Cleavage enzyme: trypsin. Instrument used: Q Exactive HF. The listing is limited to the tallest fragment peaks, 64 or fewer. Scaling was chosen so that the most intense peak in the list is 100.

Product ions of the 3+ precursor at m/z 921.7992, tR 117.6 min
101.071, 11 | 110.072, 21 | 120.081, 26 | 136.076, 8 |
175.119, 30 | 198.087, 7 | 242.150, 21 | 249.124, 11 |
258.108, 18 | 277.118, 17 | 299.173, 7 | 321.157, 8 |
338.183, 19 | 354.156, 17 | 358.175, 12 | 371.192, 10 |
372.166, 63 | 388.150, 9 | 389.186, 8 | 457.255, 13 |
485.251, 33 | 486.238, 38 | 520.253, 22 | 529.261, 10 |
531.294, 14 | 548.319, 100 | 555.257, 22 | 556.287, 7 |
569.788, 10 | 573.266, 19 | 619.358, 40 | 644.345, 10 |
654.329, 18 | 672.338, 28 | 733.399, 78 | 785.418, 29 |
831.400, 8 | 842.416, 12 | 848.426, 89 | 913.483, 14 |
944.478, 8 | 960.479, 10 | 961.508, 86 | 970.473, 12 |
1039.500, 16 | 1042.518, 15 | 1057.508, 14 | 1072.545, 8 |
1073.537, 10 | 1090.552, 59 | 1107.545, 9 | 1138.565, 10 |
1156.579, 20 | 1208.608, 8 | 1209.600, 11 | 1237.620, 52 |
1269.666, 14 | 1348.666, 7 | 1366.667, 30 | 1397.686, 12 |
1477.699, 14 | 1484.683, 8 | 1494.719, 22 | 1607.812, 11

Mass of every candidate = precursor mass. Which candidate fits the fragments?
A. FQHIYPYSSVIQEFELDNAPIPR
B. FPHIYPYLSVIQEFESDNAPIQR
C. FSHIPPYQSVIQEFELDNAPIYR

C fits best.

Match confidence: near certain
Peak annotations: Imm-Q 101.071 | Imm-H 110.072 | Imm-F 120.081 | Imm-Y 136.076 | y1 175.119 | internal IQ 242.150 | internal EF-CO 249.124 | internal QE 258.108 | internal EF 277.118 | y2-NH3 321.157 | y2 338.183 | b3-H2O 354.156 | internal PPY 358.175 | internal IQE 371.192 | b3 372.166 | a4 457.255 | b4 485.251 | internal PPYQ 486.238 | b9-H2O²⁺ 520.253 | b9²⁺ 529.261 | y4-NH3 531.294 | y4 548.319 | b10-H2O²⁺ 569.788 | internal PPYQS 573.266 | y5 619.358 | internal PPYQSV 672.338 | y6 733.399 | y7-NH3 831.400 | b7 842.416 | y7 848.426 | y8-NH3 944.478 | y8 961.508 | b8 970.473 | b9-H2O 1039.500 | b9 1057.508 | y9-H2O 1072.545 | y9-NH3 1073.537 | y9 1090.552 | b10-H2O 1138.565 | b10 1156.579 | y10 1237.620 | b11 1269.666 | y11-H2O 1348.666 | y11 1366.667 | y12-NH3 1477.699 | y12 1494.719 | y13 1607.812